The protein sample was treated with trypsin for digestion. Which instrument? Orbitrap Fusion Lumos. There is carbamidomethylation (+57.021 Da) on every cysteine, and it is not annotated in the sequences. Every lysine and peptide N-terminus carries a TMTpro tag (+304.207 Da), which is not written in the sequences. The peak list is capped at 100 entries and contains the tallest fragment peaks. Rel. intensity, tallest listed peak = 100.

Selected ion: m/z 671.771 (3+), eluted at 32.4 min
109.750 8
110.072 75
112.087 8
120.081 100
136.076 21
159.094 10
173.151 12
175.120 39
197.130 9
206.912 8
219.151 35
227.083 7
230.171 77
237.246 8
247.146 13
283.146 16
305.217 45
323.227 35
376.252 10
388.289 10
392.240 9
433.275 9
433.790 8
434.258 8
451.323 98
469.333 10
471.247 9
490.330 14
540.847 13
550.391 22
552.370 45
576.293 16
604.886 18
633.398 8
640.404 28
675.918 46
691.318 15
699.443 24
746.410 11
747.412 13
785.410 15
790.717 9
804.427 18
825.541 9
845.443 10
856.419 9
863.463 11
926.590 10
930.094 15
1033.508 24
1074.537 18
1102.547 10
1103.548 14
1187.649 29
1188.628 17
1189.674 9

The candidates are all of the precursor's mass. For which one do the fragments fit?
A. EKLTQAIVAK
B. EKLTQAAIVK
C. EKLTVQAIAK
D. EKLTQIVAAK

Candidate B: EKLTQAAIVK.

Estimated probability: 99%
Peaks accounted for:
451.323 y1
550.391 y2
434.258 b1
433.790 b2++
490.330 b3++
540.847 b4++
604.886 b5++
640.404 b6++
675.918 b7++
305.217 intact tag